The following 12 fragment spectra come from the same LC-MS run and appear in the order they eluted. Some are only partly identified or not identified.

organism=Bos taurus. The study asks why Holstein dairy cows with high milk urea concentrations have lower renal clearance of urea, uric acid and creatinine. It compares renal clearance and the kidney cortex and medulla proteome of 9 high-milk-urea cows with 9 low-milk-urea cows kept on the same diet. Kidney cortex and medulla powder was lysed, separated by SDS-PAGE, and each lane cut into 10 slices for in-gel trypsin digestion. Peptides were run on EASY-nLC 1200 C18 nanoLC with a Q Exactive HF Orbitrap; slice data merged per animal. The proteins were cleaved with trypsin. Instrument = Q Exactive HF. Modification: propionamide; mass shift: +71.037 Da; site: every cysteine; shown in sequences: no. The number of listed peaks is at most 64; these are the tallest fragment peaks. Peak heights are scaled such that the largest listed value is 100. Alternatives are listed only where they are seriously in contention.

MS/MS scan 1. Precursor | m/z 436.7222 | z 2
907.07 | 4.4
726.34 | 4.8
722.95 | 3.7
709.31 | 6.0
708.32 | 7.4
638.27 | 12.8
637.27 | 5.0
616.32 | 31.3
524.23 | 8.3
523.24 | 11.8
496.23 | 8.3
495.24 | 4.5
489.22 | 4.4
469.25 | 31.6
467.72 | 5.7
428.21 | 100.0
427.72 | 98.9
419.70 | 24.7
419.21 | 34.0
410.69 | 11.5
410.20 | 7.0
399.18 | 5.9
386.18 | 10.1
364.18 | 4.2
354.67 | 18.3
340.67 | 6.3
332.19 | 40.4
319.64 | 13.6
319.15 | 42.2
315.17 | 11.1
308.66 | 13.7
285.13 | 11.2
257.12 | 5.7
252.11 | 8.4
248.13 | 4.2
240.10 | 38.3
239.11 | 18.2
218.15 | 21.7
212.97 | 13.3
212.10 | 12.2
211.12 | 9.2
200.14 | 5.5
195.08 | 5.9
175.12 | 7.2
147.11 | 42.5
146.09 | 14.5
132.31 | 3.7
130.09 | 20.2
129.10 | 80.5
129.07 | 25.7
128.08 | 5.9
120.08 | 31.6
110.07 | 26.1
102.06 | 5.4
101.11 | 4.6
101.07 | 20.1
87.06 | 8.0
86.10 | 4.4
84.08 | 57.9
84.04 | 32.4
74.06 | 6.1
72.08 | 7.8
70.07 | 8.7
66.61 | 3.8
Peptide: QQFHNAK
Match confidence: near certain, 99%
Other possibilities: none close
Annotation:
428.21,prec-NH3(2+)
427.72,prec-H2O(2+)
129.10,y1-H2O
84.08,immonium K-NH3
147.11,y1
319.15,b5-H2O(2+)
332.19,y3
240.10,b2-NH3
84.04,immonium Q-NH3
469.25,y4
120.08,immonium F
616.32,y5
110.07,immonium H
218.15,y2
130.09,y1-NH3
101.07,a1
354.67,b6-H2O(2+)
239.11,b2-H2O
308.66,y5(2+)
638.27,b5-NH3
523.24,b4-H2O
285.13,int FH
315.17,y3-NH3
386.18,b3-H2O
252.11,int HN
524.23,b4-NH3
87.06,immonium N
708.32,b6-H2O
709.31,b6-NH3
399.18,int FHN
257.12,b2
200.14,y2-H2O
726.34,b6
101.11,immonium K
364.18,y6-NH3(2+)

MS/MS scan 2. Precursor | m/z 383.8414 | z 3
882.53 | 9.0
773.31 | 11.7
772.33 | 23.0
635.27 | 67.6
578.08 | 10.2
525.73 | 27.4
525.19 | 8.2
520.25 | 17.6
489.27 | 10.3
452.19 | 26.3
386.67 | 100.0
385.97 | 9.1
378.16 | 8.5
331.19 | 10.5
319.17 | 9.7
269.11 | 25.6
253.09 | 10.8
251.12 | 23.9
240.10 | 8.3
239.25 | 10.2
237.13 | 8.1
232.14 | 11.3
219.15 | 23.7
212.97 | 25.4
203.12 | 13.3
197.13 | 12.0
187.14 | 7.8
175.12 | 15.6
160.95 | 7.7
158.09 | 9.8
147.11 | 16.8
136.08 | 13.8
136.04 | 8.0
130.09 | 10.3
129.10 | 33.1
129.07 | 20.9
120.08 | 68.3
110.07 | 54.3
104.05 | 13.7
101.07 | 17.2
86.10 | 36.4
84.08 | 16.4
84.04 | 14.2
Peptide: VFMHDNSSGR
Match confidence: near certain, 99%
Other possibilities: none close
Annotation:
386.67,y7(2+)
120.08,immonium F
635.27,y6
110.07,immonium H
525.73,y9(2+)
452.19,y8(2+)
269.11,int MH
219.15,a2
772.33,y7
520.25,y5
175.12,y1
104.05,immonium M
232.14,y2
253.09,int HD
158.09,y1-NH3
319.17,y3
378.16,prec-NH3(3+)

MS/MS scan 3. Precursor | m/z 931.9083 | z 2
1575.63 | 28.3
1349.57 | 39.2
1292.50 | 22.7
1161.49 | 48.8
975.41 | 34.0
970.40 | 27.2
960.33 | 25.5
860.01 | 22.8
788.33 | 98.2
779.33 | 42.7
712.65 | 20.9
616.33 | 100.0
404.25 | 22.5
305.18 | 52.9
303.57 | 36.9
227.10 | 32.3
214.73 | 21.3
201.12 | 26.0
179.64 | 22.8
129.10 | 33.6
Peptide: SLSPETSGEDEDPDVASK
Match confidence: very likely, 90%
Other possibilities: none close
Annotation:
616.33,y6
788.33,y15(2+)
305.18,y3
1161.49,y11
779.33,y15-H2O(2+)
1349.57,y13
975.41,y9
129.10,y1-H2O
227.10,int PE
201.12,b2
404.25,y4

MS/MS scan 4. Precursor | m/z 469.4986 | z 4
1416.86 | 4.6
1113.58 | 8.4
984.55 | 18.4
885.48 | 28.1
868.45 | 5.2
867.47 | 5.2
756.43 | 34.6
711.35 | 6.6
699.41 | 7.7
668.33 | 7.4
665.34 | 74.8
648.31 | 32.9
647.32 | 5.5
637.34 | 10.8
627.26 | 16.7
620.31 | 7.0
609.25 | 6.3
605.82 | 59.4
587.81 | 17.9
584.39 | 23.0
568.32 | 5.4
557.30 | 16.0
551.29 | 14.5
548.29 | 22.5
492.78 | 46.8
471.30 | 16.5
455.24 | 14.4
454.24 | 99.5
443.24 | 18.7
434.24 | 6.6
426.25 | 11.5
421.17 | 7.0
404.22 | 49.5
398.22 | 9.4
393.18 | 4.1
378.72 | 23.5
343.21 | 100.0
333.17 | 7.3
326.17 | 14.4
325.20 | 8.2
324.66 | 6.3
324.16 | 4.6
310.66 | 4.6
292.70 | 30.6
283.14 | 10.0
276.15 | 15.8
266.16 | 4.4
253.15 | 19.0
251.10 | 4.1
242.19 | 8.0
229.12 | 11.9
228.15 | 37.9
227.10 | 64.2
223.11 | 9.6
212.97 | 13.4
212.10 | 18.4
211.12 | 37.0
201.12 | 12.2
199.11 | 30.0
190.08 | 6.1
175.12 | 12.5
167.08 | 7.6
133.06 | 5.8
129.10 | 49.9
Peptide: ARPEPNPEVEGDLKPAR
Match confidence: near certain, 99%
Other possibilities: none close
Annotation:
343.21,y3
454.24,b4
665.34,b6
227.10,int PE
605.82,y11(2+)
404.22,y11(3+)
492.78,y9(2+)
228.15,b2
211.12,b2-NH3
756.43,y7
648.31,b6-NH3
292.70,y5(2+)
199.11,int PE-CO
885.48,y8
378.72,y7(2+)
584.39,y5
548.29,y10-H2O(2+)
443.24,y8(2+)
984.55,y9
212.10,int PN
627.26,int PEVEGD
471.30,y4
557.30,y10(2+)
276.15,b5(2+)
551.29,b5
326.17,int PEV
175.12,y1
201.12,int EV-CO
229.12,int EV
426.25,a4
637.34,a6
1113.58,y10
325.20,b3
242.19,int LK
699.41,y6
333.17,b6(2+)
434.24,y8-H2O(2+)
324.66,b6-NH3(2+)
647.32,b6-H2O
868.45,y8-NH3
867.47,y8-H2O

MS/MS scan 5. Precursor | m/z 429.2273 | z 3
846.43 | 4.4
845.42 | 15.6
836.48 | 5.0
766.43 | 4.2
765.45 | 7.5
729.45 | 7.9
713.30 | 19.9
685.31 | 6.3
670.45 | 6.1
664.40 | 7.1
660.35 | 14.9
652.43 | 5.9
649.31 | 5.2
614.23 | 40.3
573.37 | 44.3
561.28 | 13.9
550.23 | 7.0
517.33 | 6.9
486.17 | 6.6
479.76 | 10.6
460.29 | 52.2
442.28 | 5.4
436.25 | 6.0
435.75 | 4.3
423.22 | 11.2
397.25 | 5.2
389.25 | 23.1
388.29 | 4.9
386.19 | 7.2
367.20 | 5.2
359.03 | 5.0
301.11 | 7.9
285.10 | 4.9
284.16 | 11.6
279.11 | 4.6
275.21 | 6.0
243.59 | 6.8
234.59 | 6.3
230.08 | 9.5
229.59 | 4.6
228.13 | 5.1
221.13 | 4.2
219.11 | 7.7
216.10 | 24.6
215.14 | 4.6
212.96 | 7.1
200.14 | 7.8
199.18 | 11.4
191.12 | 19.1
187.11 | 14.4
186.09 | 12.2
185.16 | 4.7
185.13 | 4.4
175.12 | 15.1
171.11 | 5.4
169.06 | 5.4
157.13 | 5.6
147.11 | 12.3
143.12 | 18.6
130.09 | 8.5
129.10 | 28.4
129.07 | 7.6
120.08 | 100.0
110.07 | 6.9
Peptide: HM[+15.9949]NSAGVLATLR
Match confidence: near certain, 99%
Other possibilities: none close
Annotation:
460.29,y4
573.37,y5
614.23,b6
389.25,y3
713.30,b7
175.12,y1
729.45,y7
550.23,b6-CH4SO
110.07,immonium H
243.59,b4(2+)
486.17,b4
685.31,a7
234.59,b4-H2O(2+)
442.28,y4-H2O
649.31,b7-CH4SO
228.13,int AGV
285.10,b2
279.11,b5(2+)
Likely interfering peptide: TNILGQVGHGYK (3+), giving y1 147.11, b2 216.10, y3 367.20, y5 561.28, y6 660.35, y8 845.42

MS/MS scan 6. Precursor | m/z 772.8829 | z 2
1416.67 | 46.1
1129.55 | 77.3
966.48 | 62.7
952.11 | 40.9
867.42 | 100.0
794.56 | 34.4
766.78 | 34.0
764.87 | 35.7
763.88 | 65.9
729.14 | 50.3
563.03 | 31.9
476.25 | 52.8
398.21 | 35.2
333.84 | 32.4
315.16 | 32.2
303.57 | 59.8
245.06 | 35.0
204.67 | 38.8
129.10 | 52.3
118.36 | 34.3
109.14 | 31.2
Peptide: KGETYVYIDEATR
Match confidence: near certain, 99%
Other possibilities: none close
Annotation:
867.42,y7
1129.55,y9
763.88,prec-H2O(2+)
966.48,y8
476.25,y4
1416.67,y12
398.21,b4-H2O
315.16,b3

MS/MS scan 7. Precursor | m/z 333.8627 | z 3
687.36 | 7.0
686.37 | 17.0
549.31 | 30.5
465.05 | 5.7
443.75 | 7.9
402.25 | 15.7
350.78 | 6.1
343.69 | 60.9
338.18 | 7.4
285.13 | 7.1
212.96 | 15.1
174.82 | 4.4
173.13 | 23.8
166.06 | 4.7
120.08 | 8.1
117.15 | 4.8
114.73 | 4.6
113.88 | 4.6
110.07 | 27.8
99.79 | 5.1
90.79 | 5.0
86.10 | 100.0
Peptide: ITVHFINR
Match confidence: near certain, 99%
Other possibilities: none close
Annotation:
86.10,immonium L/I
343.69,y5(2+)
549.31,y4
110.07,immonium H
686.37,y5
402.25,y3
120.08,immonium F
443.75,y7(2+)
338.18,int TVH
285.13,int HF

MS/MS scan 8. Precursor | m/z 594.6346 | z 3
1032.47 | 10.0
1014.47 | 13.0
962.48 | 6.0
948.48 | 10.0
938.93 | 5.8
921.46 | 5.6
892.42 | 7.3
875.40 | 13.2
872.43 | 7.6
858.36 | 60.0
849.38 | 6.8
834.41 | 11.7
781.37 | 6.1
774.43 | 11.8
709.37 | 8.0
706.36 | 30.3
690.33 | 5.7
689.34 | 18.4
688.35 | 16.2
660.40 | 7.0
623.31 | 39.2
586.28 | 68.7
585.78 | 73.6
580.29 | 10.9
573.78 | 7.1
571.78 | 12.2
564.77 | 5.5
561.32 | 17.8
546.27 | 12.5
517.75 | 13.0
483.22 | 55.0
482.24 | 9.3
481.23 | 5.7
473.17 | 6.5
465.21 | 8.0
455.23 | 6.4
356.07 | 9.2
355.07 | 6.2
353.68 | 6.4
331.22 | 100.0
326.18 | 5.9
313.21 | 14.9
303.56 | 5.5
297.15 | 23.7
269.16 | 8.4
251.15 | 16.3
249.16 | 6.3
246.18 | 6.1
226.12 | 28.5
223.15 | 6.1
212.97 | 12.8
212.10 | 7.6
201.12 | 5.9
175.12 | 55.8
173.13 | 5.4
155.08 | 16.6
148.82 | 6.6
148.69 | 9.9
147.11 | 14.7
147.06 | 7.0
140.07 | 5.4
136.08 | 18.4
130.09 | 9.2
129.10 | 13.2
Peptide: HIGSIDPNCNVSEVVK
Match confidence: near certain, 99%
Other possibilities: none close
Annotation:
623.31,b6
561.32,y5
251.15,b2
147.11,y1
129.10,y1-H2O
571.78,y10-NH3(2+)
774.43,y7
834.41,b8
580.29,y10(2+)
948.48,y8
130.09,y1-NH3
660.40,y6
223.15,a2
246.18,y2
173.13,y3(2+)

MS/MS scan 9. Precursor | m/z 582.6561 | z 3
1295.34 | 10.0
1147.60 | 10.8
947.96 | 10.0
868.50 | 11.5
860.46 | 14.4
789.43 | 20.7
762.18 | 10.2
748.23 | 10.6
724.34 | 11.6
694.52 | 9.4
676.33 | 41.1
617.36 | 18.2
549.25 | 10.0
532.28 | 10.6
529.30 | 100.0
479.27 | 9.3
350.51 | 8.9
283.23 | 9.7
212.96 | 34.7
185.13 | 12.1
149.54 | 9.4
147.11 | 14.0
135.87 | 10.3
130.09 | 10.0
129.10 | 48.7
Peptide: LKEVFPTAALM[+15.9949]PGVEK
Match confidence: very likely, 90%
Other possibilities: none close
Annotation:
529.30,y5
129.10,y1-H2O
676.33,y6
789.43,y7
617.36,b5
860.46,y8
147.11,y1
185.13,int AL
868.50,b8-H2O
130.09,y1-NH3
479.27,b9(2+)

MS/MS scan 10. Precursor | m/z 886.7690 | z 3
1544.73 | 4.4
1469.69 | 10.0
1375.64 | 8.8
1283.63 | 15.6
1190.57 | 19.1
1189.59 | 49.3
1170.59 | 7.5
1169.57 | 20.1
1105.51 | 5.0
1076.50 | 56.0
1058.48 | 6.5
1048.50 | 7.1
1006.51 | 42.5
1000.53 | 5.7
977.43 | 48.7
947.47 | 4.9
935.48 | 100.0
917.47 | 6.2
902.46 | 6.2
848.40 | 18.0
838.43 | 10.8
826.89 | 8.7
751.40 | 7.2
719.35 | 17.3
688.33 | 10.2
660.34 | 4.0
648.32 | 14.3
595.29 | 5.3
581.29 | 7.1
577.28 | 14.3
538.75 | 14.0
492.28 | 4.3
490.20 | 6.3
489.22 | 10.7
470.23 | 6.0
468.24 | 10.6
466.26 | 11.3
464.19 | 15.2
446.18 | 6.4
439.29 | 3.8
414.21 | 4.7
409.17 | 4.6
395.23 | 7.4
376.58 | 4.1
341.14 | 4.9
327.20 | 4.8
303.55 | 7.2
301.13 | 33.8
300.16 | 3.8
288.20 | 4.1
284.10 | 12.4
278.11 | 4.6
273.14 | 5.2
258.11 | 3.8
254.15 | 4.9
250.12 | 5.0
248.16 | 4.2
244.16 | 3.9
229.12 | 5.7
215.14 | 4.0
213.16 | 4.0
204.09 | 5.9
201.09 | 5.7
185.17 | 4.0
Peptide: HYYIAAEEVIWNYAPSGIDAFTK
Match confidence: near certain, 99%
Other possibilities: none close
Annotation:
935.48,y9
1076.50,b9
1189.59,b10
977.43,b8
1006.51,y10
301.13,b2
1169.57,y11
848.40,b7
719.35,b6
1283.63,y12
464.19,b3
648.32,b5
577.28,b4
538.75,b9(2+)
466.26,y4
838.43,y8
489.22,b8(2+)
468.24,y9(2+)
688.33,b11(2+)
1469.69,y13
826.89,b13(2+)
1170.59,y21-H2O(2+)
395.23,y3
751.40,y7
581.29,y5
446.18,b3-H2O
917.47,y9-H2O
470.23,int PSGID
229.12,int EV
201.09,int AE
595.29,b10(2+)
273.14,a2
250.12,int NY-CO
414.21,int IWN
278.11,int NY
248.16,y2
185.17,int VI-CO
213.16,int VI

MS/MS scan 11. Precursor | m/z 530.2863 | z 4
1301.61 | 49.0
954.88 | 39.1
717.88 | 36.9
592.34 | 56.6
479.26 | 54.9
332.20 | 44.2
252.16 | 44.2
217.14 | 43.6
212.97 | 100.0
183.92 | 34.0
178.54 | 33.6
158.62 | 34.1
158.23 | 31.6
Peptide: MLQEDELRDAVLLLFANK
Match confidence: toss-up, 60%
Other possibilities: none close
Annotation:
592.34,y5
479.26,y4
332.20,y3
217.14,a2

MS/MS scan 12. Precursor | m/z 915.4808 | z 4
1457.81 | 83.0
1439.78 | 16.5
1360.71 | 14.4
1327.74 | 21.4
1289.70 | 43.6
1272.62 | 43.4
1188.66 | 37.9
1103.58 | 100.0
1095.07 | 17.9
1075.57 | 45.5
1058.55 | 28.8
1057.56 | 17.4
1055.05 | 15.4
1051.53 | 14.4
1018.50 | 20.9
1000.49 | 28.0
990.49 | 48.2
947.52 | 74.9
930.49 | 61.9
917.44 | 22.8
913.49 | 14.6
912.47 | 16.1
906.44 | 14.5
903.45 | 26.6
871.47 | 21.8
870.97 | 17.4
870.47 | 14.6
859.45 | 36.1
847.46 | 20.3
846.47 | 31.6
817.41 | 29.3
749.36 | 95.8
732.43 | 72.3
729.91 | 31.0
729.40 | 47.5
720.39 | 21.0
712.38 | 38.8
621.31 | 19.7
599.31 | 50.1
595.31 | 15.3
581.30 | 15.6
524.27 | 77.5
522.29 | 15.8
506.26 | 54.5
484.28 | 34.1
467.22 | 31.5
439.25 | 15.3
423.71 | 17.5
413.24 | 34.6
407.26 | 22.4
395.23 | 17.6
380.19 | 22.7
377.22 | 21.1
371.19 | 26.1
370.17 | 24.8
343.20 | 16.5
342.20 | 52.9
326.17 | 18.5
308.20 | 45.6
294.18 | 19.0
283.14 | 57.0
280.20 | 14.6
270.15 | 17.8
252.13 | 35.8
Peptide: DLLAADIFAPPISEPPGQSPGQPATLQTNPLDLFK
Match confidence: near certain, 99%
Other possibilities: none close
Annotation:
1103.58,y21(2+)
1457.81,y13
524.27,int PPISE
947.52,y8
732.43,y6
930.49,b9
283.14,int PGQ
342.20,b3
599.31,b6
729.40,y13(2+)
308.20,int PPI
1075.57,y9
1289.70,y11
712.38,b7
1188.66,y10
859.45,b8
252.13,int PPG
413.24,b4
484.28,b5
846.47,y7
467.22,int PPGQS
1058.55,y9-NH3
371.19,int LAAD
370.17,int PGQS
380.19,int PPGQ
407.26,y3
871.47,y16(2+) 13C2
720.39,y13-H2O(2+)
294.18,y2
326.17,int PLD
1095.07,y21-NH3(2+)
270.15,int PAT
395.23,b4-H2O
870.97,y16(2+) 13C
1057.56,y9-H2O
1439.78,y13-H2O
912.47,b9-H2O
522.29,y4
581.30,b6-H2O
1055.05,y20(2+)
870.47,y16(2+)